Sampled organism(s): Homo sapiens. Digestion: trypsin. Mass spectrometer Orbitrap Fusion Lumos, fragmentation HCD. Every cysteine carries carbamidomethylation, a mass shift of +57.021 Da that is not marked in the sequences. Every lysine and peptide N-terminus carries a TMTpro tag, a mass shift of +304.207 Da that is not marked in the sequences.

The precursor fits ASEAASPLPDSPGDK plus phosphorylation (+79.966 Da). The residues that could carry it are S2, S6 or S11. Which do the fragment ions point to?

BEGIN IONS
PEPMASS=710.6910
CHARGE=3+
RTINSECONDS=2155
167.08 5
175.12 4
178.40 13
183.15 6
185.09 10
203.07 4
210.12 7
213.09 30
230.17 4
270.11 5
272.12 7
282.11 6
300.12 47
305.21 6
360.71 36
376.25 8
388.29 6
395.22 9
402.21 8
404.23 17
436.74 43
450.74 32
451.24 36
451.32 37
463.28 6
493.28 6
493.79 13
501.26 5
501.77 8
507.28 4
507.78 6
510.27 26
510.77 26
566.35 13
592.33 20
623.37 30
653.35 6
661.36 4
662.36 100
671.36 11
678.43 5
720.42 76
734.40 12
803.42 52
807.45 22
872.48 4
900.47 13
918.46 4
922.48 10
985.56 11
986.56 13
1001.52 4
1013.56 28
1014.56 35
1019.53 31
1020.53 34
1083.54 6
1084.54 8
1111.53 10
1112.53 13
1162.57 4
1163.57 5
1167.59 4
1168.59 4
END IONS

It sits on S6: ASEAAS(ph)PLPDSPGDK. Localization to S6 is in line with b_2 at 463.28, b_3 at 592.33 and b_5 at 734.40; localization to S2 is not. Checked against y_7++ at 510.27, y_5 at 807.45 and y_7 at 1019.53: S6 fits, no fit for S11.

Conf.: near certain
Peak assignments: 451.32: y_1, 566.35: y_2, 623.37: y_3, 720.42: y_4, 360.71: y_4++, 807.45: y_5, 404.23: y_5++, 922.48: y_6, 1019.53: y_7, 510.27: y_7++, 376.25: b_1, 463.28: b_2, 592.33: b_3, 734.40: b_5, 1111.53: b_8, 395.22: y_5-H2O++, 1001.52: y_7-H2O, 501.26: y_7-H2O++, 803.42: b_6-H3PO4, 900.47: b_7-H3PO4, 1013.56: b_8-H3PO4, 1083.54: a_8, 167.08: int SP-H2O, 185.09: int SP, 203.07: int DS, 213.09: int PD, 270.11: int PGD, 272.12: int EAA, 282.11: int PDS-H2O, 300.12: int PDS, 305.21: whole tag, 510.77: y_7++ iso1, 1014.56: b_8-H3PO4 iso1, 1020.53: y_7 iso1, 1084.54: a_8 iso1, 1112.53: b_8 iso1